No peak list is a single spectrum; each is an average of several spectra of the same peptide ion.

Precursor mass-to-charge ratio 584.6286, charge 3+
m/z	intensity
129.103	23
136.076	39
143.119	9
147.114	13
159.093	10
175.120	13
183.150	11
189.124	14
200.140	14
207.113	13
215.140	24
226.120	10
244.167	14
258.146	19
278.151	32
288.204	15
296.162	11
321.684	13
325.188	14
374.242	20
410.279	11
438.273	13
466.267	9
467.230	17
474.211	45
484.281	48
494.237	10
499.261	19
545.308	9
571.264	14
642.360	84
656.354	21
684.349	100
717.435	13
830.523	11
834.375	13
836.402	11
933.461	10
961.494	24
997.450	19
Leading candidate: LEHNPDQYIPQELR (99%)
Calculated monoisotopic mass: 1750.8638 Da | Intensity explained: 29% | Residues whose order the peaks leave open: L1-N4, P5-Q7, Q11-E12
Assignments: 136.076 [imm. Y] | 175.120 [y1] | 215.140 [a2] | 288.204 [y2] | 321.684 [y5^2+] | 494.237 [b4] | 545.308 [y4] | 642.360 [y5] | 834.375 [b7] | 997.450 [b8]

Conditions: The sample was obtained from Escherichia coli. Acquired with HCD fragmentation.